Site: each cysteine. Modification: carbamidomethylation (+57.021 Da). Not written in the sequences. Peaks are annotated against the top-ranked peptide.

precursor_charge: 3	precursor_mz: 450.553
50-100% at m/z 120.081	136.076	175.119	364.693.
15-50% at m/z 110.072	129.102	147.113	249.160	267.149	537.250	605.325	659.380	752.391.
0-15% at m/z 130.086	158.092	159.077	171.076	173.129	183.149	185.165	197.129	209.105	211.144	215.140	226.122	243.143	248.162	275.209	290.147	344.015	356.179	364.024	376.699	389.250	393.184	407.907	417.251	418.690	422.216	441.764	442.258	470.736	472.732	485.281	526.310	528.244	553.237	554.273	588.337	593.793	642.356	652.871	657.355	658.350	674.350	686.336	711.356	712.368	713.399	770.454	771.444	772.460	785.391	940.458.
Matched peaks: 175.119 [y1 +R]; 290.147 [y2 +D]; 364.693 [y6++]; 472.732 [y8++ +TD]; 537.250 [y9++ +E]; 593.793 [y10++ +I]; 158.092 [y1-NH3]; 711.356 [y6-NH3]; 356.179 [y6-NH3++]; 528.244 [y9-H2O++]; 249.160 [a2]; 136.076 [imm(Y)]
Peptide call: YIETDPANRDR (strong) or AHSNPMADHTLR (very weak)
Different peptides fit this precursor.
Formula: C56H88N18O21 | Calculated monoisotopic mass: 1348.6371 Da | Explained intensity: 36% | Cleavages seen: 6 of 10

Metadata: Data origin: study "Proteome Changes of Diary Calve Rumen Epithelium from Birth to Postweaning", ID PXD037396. The sample originates from Bos taurus. Sample conditions: strain: Holstein; material: rumen epithelium. Proteins were subjected to digestion with trypsin. How were the spectra acquired? On Q Exactive HF, using HCD.